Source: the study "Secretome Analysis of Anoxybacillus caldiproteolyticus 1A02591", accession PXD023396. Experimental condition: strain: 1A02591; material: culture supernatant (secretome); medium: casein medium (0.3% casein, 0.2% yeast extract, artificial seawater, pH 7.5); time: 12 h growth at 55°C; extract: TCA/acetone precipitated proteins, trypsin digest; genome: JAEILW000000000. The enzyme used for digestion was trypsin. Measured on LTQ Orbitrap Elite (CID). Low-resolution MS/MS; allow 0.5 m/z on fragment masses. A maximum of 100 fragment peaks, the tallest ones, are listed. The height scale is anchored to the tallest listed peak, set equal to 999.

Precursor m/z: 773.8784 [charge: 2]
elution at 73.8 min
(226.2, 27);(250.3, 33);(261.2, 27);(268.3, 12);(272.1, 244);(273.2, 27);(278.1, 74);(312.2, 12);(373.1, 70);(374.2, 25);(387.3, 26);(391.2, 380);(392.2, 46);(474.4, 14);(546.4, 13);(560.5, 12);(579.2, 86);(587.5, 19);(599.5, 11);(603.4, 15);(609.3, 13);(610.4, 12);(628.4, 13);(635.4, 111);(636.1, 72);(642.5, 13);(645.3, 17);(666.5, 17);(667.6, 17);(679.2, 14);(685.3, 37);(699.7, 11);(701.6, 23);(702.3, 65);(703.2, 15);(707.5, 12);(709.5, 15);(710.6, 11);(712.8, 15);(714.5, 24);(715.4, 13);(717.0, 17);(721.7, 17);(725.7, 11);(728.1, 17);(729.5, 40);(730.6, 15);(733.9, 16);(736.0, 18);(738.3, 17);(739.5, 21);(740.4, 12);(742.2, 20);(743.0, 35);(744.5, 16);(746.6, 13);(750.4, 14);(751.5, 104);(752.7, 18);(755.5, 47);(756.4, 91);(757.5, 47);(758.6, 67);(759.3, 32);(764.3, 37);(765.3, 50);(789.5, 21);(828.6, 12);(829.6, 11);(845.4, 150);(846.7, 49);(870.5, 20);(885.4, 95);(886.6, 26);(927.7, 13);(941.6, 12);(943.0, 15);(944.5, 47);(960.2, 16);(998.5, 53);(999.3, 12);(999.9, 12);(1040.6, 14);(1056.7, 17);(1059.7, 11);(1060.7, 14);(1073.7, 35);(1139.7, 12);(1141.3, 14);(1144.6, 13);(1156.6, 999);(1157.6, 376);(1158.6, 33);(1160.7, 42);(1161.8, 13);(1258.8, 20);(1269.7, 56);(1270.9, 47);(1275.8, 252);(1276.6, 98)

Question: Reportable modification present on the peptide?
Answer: The answer is no.

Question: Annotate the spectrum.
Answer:
m/z 272.1: y2
m/z 387.3: y3
m/z 845.4: y8
m/z 944.5: y9
m/z 1156.6: y11
m/z 579.2: y11²⁺
m/z 1269.7: y12
m/z 635.4: y12²⁺
m/z 278.1: b2
m/z 391.2: b3
m/z 702.3: b6
m/z 789.5: b7
m/z 1275.8: b12
m/z 261.2: b2-NH3
m/z 373.1: b3-H2O
m/z 685.3: b6-NH3
m/z 250.3: a2
m/z 392.2: b3 isotope
m/z 703.2: b6 isotope
m/z 1157.6: y11 isotope
m/z 1270.9: y12 isotope
m/z 1276.6: b12 isotope

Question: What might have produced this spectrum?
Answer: NYLPDVSGNLSDPR
Confidence in the match: almost certain, 99%
Next best: nothing close

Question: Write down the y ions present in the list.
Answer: y2, y3, y8, y9, y11 and y12.

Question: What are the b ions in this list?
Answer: b2, b3, b6, b7 and b12.